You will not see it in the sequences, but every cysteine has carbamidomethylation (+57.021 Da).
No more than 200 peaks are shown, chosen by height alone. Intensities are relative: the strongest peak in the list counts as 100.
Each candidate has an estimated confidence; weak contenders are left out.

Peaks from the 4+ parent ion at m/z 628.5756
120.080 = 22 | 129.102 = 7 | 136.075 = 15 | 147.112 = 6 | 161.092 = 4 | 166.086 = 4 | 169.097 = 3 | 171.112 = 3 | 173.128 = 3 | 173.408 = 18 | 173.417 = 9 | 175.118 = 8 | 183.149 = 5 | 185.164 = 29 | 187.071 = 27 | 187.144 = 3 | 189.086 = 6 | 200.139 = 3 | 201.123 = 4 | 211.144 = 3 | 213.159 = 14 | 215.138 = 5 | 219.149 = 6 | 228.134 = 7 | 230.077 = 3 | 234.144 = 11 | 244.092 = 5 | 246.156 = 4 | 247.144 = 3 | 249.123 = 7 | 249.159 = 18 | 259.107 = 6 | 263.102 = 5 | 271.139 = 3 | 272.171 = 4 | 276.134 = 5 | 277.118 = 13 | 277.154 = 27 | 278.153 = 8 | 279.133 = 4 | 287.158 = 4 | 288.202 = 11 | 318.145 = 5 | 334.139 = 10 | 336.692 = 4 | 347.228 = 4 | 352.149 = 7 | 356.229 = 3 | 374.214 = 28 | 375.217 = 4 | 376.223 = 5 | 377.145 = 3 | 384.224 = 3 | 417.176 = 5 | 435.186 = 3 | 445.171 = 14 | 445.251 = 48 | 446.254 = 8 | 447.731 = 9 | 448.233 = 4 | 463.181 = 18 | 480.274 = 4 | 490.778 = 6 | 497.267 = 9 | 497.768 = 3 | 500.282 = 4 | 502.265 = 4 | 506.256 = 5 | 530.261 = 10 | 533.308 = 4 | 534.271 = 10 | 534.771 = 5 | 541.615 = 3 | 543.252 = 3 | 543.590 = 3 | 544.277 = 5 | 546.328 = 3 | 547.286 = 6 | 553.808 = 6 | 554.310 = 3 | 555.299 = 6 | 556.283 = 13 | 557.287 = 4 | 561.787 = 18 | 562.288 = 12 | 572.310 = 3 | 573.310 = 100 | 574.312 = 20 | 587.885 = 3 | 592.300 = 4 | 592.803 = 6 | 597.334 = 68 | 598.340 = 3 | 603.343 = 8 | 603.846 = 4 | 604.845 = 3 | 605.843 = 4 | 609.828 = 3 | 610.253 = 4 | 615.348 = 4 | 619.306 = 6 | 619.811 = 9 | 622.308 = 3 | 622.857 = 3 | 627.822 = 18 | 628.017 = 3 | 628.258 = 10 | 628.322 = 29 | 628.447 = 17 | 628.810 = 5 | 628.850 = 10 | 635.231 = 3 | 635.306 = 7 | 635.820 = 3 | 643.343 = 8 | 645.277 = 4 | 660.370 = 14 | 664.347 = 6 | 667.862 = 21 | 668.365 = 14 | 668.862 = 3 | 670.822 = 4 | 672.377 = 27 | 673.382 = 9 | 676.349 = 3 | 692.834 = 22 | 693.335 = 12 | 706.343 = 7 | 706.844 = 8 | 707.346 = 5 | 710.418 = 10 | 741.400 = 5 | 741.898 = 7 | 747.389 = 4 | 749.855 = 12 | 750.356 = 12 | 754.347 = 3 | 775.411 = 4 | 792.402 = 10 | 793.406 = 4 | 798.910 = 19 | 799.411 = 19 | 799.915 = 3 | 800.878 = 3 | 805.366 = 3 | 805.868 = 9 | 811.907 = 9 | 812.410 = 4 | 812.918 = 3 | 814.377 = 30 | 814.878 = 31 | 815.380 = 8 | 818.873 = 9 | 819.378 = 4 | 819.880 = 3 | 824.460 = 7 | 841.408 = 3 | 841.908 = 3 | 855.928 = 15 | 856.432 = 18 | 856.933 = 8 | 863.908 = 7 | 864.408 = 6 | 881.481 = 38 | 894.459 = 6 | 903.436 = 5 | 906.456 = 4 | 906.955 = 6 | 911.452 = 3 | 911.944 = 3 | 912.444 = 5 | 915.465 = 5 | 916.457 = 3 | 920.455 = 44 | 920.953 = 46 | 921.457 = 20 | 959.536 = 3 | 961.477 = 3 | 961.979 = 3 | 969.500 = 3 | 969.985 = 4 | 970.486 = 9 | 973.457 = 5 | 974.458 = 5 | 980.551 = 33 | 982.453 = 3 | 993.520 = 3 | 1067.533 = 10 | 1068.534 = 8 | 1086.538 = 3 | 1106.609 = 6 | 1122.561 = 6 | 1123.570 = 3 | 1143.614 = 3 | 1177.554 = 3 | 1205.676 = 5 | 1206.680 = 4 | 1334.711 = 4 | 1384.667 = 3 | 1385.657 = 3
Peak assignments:
y1 175.118
y2 246.156
y4 374.214
y5 445.251
y6 573.310
y6++ 287.158
y7 672.377
y7++ 336.692
y9 915.465
y11 1177.554
b2 213.159
b9 959.536
b9++ 480.274
b10 1106.609
b10++ 553.808
b11 1205.676
b11++ 603.343
b12 1334.711
b12++ 667.862
b13++ 741.400
b14++ 798.910
b15++ 855.928
b16++ 920.455
b17++ 969.985
y6-NH3 556.283
b16-H2O++ 911.452
b17-NH3++ 961.477
a2 185.164
AGAA internal 271.139
FDN internal 377.145
PGRHDI internal 676.349
F immonium 120.080
y4 isotope 375.217
y5 isotope 446.254
b10++ isotope 554.310
y6-NH3 isotope 557.287
y6 isotope 574.312
b11++ isotope 603.846
b12++ isotope 668.365
b12++ 2nd isotope 668.862
y7 isotope 673.382
b13++ isotope 741.898
b14++ isotope 799.411
b14++ 2nd isotope 799.915
b15++ isotope 856.432
b15++ 2nd isotope 856.933
b16++ isotope 920.953
b16++ 2nd isotope 921.457
b17-NH3++ isotope 961.979
b11 isotope 1206.680
Candidate: LVPGRHDIAFVEFDNEVQAGAAR - 99%
Chemical formula: C111H171N33O34; Bonds covered: 14 of 22; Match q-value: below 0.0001; Protein match: U1 small nuclear ribonucleoprotein A (SNRPA, P09012); Measured neutral mass: 2510.273 Da; Residues whose order the peaks leave open: L1-V2, P3-A9, G20-A21
Probably co-isolated: IYVGNLPPDIR, 2+, precursor 628.85. Ions: b2 277.154, y2 288.202, b3 376.223, y4 500.282, b5 547.286, y5 597.334, b6 660.370, y6 710.418, y7 824.460, y8 881.481, b9 969.500, y9 980.551, y10 1143.614

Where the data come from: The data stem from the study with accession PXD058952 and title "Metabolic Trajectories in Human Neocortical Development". organism=Homo sapiens. For digestion, trypsin was used. The fragmentation method was HCD, and the measurements were made on Orbitrap Fusion.